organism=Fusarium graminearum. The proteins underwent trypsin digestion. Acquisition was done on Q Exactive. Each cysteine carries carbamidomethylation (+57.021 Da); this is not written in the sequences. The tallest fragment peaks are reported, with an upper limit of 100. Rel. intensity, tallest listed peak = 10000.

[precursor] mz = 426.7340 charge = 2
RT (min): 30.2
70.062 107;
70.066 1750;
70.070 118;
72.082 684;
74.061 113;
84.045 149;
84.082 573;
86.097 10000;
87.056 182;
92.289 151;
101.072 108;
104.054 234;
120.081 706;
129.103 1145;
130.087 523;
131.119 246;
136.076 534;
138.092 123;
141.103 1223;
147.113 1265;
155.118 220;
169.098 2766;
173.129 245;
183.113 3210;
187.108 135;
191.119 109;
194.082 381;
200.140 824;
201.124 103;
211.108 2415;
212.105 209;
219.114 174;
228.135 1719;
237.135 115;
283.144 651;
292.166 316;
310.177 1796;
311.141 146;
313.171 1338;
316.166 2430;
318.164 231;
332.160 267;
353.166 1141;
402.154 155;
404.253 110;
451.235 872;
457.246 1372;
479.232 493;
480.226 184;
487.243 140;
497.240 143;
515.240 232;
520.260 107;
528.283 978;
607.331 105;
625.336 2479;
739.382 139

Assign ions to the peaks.
y1 147.113, y2 310.177, y3 457.246, y4 528.283, y5 625.336, y5 2+ 313.171, y6 739.382, b2 228.135, y1-H2O 129.103, y1-NH3 130.087, y2-H2O 292.166, b2-NH3 211.108, a2 200.140, internal-PA-CO 141.103, internal-PA 169.098, internal-AF-CO 191.119, internal-NP 212.105, internal-AF 219.114, internal-FY-CO 283.144, internal-FY 311.141, internal-PAF 316.166, internal-PAFY 479.232, P immonium 70.066, K-NH3 immonium 84.082, L/I immonium 86.097, N immonium 87.056, F immonium 120.081, Y immonium 136.076

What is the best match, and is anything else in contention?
{"LNPAFYK": "99%"}

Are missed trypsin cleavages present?
Zero missed sites.

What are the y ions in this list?
y1, y2, y3, y4, y5 and y6.

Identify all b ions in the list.
b2.